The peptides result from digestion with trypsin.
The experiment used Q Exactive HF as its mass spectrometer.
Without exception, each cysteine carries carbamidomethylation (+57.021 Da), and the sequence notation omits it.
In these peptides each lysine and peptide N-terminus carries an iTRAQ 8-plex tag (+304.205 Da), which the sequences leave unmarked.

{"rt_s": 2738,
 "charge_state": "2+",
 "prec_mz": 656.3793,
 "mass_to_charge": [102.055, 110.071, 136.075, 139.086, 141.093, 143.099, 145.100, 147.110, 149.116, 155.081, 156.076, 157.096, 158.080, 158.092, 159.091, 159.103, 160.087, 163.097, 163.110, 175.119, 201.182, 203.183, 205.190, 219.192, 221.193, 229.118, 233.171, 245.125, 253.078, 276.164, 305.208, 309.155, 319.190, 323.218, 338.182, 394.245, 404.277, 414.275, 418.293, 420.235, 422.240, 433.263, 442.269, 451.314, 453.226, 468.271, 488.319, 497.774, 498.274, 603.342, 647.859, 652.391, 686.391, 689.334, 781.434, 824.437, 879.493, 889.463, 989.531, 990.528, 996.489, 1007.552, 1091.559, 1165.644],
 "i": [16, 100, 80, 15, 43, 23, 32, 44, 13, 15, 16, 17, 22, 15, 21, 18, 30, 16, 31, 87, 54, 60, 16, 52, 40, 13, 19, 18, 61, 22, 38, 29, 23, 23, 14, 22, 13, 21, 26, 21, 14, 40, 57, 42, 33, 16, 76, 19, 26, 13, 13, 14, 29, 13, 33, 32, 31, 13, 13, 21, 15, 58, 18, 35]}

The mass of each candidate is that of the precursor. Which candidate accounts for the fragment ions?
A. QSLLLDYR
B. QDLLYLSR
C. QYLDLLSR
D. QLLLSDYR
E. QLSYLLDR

Option C.

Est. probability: 0.95
Annotated peaks: 175.119 (y1+ +R) | 488.319 (y4+ +LLS) | 603.342 (y5+ +D) | 879.493 (y7+ +YL) | 433.263 (b1+ +Q) | 824.437 (b4+ +YLD) | 158.092 (y1-NH3+) | 245.125 (y2-NH3+) | 647.859 (p-NH3++) | 136.075 (Y immonium)